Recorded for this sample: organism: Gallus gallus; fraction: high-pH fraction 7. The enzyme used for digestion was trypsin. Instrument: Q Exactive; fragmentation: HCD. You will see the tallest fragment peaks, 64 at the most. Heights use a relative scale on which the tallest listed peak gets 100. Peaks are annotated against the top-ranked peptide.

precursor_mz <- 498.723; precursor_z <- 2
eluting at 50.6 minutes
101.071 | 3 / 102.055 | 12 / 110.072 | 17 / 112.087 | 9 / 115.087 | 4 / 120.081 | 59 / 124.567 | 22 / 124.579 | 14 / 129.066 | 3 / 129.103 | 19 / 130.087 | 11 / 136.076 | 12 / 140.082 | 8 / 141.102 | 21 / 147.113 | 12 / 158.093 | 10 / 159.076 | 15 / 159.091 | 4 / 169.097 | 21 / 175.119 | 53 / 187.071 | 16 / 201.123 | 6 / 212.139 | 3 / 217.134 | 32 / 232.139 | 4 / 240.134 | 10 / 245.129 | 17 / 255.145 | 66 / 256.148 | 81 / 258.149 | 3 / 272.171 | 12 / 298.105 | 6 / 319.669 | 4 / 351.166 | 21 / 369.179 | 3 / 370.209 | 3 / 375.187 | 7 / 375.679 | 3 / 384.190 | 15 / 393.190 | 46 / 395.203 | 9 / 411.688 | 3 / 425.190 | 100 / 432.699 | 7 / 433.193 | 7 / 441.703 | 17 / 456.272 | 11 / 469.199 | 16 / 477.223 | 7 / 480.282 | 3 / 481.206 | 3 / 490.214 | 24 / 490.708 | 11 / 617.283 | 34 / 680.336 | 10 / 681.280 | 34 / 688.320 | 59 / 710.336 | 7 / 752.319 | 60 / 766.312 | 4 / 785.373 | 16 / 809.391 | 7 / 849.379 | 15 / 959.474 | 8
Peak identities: 425.19 (y8(2+)), 752.32 (y7), 688.32 (y7-CH4SO), 120.08 (Imm-F), 175.12 (y1), 393.19 (y8-CH4SO(2+)), 617.28 (y6-CH4SO), 681.28 (y6), 217.13 (a2), 490.21 (prec-NH3(2+)), 245.13 (b2), 785.37 (y8-CH4SO), 849.38 (y8), 158.09 (y1-NH3), 112.09 (Imm-R-NH3), 477.22 (y4), 232.14 (y2)
Rank 1: FPAGM[Oxidation]NMGR
Estimated probability: 98%
PTMs: oxidation on M5
Chemical formula: C41H65N13O12S2
Explained intensity: 50%
Source protein: Heterogeneous nuclear ribonucleoprotein M (HNRNPM, A0A8V1AIA0)
Position in protein: 397-405
Protein's organism: Gallus gallus
Precursor neutral mass: 995.431 Da
Order not shown by the fragments: G4-M5, N6-M7